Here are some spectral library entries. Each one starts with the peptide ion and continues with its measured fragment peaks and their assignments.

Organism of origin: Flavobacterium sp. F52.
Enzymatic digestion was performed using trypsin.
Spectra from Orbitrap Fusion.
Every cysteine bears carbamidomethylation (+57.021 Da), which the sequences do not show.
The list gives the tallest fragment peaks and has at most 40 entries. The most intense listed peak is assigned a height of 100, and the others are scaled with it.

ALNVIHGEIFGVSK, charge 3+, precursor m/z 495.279
327.202   8 int. LNV
350.223   4
390.232   6 y4+
435.196   6
445.868   4
460.311   4
464.262   9 int. NVIH
471.598   10 y13+++
478.251   4 y9-H2O++
478.449   4
487.183   6
487.256   38 y9++
537.298   8 y5+
543.797   29 y10++
548.792   8
575.819   4
584.281   4
587.303   5
590.320   4
593.334   17 y11++
598.326   9
623.291   4
634.329   8
641.840   13 y12-NH3++
642.302   5
650.356   100 y12++
655.843   10
656.365   4
666.401   4
706.897   7 y13++
707.393   19
712.379   4
740.361   4
763.407   5
768.437   5
797.409   5
836.448   46 y8+
967.492   8
973.505   37 y9+
1086.595   7 y10+
Confidence: 99%

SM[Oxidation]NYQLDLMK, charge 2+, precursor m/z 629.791
217.138   11
274.188   8
274.191   8
278.154   9 y2+
282.183   8
312.192   17
349.117   15 b3+
383.228   27
391.234   10 y3+
439.732   11
440.227   8
446.257   11
484.183   8 a4+
506.260   20 y4+
512.179   9 b4+
580.320   32
586.274   7 y9++
589.280   13
597.792   29 precursor-CH4SO++
603.242   7
619.347   33 y5+
620.797   9
621.278   12 precursor-NH3++
621.296   11
621.344   9
621.814   7
634.281   9
652.360   9
656.396   42
692.404   9
747.403   37 y6+
771.423   10
878.458   100
885.465   31
910.463   25 y7+
949.494   39
984.479   10
1014.504   42
1024.509   58 y8+
1062.579   14
Confidence: 99%

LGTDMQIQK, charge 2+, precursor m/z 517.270
258.146   8 y2-NH3+
275.173   11 y2+
303.213   20
362.101   9
364.223   11
369.175   9 b4-H2O+
374.190   10
388.251   12 y3+
418.238   18
436.926   8
451.720   17 y8-H2O++
452.222   18 y8-NH3++
499.287   10 y4-NH3+
508.263   31 precursor-H2O++
509.253   9
544.281   12
562.235   10
612.804   21
628.270   9 b6-H2O+
630.390   24
646.287   13 b6+
647.353   33 y5+
653.888   21
662.892   20
669.352   23
711.908   12
725.892   8
727.364   31
727.443   59
727.866   33
732.459   9
754.352   18
762.380   41 y6+
825.390   32
826.426   8
826.439   8
863.430   32 y7+
864.419   16
902.435   18 y8-H2O+
920.445   100 y8+
Confidence: 99%

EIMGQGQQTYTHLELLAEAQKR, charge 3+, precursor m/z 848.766
356.159   12 b3-H2O+
431.194   11 b4+
502.303   13 y4+
687.803   16 b12++
702.385   12 y6+
704.894   16 y12++
705.405   15
709.854   11
712.708   9
713.361   12
718.708   10
724.370   16 y19+++
762.055   9
762.385   14
768.059   48 y20+++
836.954   12 y14++
837.427   42
840.394   17
842.759   28 precursor-H2O+++
843.100   64 precursor-H2O+++ M+1
850.500   100
850.894   8
851.380   12
856.906   8 b15-NH3++
892.967   8
893.473   11
900.980   26 y15++
901.973   10
929.561   8
965.003   9 y16++
965.516   12
993.523   53 y17++
994.023   70 y17++ M+1
1049.034   13 y18-NH3++
1057.549   8 y18++
1058.062   12
1077.556   13 y19-NH3++
1086.057   44 y19++
1151.578   28 y20++
1152.584   30
Confidence: 99%